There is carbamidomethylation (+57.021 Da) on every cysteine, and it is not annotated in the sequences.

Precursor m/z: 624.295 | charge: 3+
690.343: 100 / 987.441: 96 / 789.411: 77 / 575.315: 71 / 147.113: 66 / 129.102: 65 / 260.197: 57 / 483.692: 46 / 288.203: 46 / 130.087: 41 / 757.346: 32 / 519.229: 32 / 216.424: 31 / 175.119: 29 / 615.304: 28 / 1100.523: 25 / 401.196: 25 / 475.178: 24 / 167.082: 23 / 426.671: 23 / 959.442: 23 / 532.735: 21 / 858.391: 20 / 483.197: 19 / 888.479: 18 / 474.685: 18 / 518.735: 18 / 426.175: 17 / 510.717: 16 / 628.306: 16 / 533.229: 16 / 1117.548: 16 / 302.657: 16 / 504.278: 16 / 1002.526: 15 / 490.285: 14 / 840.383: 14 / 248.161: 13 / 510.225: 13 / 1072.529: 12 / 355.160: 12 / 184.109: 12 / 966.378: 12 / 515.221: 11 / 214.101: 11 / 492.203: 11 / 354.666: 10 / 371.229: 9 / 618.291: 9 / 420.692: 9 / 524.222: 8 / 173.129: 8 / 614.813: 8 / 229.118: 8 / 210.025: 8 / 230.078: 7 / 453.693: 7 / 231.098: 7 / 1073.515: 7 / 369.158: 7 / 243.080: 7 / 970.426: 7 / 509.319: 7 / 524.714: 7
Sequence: QMDKNHDNVVDASEIR
Confidence: 0.99
Other candidates: none found
Modified residues: none
Intensity explained: 41%
Organism: Echinococcus multilocularis
Measured neutral mass: 1869.863 Da
Matched peaks: y1 = 175.119 | internal DN = 230.078 | b2-NH3 = 243.080 | y2 = 288.203 | b6-NH3^2 = 369.158 | b7-H2O^2 = 426.175 | b7-NH3^2 = 426.671 | b8-H2O^2 = 483.197 | b8-NH3^2 = 483.692 | b8^2 = 492.203 | y4 = 504.278 | b9-H2O^2 = 532.735 | b9-NH3^2 = 533.229 | y5 = 575.315 | precursor-H2O^3 = 618.291 | y6 = 690.343 | y7 = 789.411 | y8 = 888.479 | b8-NH3 = 966.378 | y9 = 1002.526 | y10-NH3 = 1100.523 | y10 = 1117.548

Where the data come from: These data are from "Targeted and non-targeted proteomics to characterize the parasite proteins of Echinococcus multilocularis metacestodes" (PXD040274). This sample is of Echinococcus multilocularis origin. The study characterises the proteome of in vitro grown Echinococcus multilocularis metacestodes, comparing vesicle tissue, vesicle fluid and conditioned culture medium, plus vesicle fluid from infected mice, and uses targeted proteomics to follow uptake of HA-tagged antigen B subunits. Protease for the digest: trypsin. Fragmentation was carried out by HCD.